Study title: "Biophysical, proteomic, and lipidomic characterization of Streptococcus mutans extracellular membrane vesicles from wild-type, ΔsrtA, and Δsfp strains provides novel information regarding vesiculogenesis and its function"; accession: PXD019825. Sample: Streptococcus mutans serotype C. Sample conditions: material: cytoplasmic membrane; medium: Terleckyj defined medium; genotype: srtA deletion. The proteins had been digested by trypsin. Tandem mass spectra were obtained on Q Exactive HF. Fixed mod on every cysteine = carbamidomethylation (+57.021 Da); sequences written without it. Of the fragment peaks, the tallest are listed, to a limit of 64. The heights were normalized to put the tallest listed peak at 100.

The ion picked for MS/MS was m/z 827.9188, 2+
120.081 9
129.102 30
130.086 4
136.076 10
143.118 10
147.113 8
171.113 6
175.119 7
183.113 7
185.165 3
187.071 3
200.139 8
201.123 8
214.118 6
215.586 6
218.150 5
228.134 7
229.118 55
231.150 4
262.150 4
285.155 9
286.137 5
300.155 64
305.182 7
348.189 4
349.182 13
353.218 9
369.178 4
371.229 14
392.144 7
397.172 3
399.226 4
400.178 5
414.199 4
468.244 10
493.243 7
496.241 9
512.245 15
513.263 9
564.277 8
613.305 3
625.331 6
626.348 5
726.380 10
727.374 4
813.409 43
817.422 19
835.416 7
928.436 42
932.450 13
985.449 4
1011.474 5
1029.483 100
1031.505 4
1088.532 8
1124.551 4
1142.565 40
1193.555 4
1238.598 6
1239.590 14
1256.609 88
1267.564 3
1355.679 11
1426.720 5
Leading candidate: LDAVNLTDSTLYSSR 0.99
Calculated monoisotopic mass: 1653.8210 Da
Mass error: +1.2 ppm
From protein: Carbohydrate-binding domain-containing protein (IGS65_007965, A0AAX1K1I4)
Taxon: Streptococcus mutans
Order taken from the database: L1-D2
Fragment annotation: 136.076 = Imm-Y | 143.118 = AV-28 internal | 171.113 = AV internal | 175.119 = y1 | 187.071 = DA internal | 200.139 = NL-28 internal | 201.123 = a2 | 214.118 = VN internal | 228.134 = NL internal | 229.118 = b2 | 262.150 = y2 | 285.155 = AVN internal | 286.137 = DAV internal | 300.155 = b3 | 349.182 = y3 | 371.229 = a4 | 399.226 = b4 | 496.241 = b5-17 | 512.245 = y4 | 513.263 = b5 | 625.331 = y5 | 626.348 = b6 | 726.380 = y6 | 813.409 = y7 | 928.436 = y8 | 1011.474 = y9-18 | 1029.483 = y9 | 1124.551 = y10-18 | 1142.565 = y10 | 1238.598 = y11-18 | 1239.590 = y11-17 | 1256.609 = y11 | 1355.679 = y12 | 1426.720 = y13